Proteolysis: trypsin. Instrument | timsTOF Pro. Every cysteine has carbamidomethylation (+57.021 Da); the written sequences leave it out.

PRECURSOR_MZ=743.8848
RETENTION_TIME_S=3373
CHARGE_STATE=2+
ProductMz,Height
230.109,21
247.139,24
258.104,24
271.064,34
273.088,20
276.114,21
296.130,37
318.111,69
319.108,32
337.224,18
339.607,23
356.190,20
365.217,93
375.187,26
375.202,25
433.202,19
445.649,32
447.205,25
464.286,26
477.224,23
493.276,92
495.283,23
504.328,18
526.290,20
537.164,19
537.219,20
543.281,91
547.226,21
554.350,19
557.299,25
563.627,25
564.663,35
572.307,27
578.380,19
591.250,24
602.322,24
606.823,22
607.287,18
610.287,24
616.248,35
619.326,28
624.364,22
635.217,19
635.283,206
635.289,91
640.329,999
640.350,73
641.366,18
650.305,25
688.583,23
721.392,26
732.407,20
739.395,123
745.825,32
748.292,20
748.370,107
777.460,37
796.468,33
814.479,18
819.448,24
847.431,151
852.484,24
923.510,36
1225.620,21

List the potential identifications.
DAMVFAIVPPAVQE
How sure: 0.99

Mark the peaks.
276.114 is y2, 375.187 is y3, 543.281 is y5, 640.329 is y6, 739.395 is y7, 852.484 is y8, 923.510 is y9, 318.111 is b3, 635.283 is b6, 748.370 is b7, 847.431 is b8, 258.104 is y2-H2O, 721.392 is y7-H2O, 607.287 is a6, 365.217 is internal-VPPA, 493.276 is internal-PPAVQ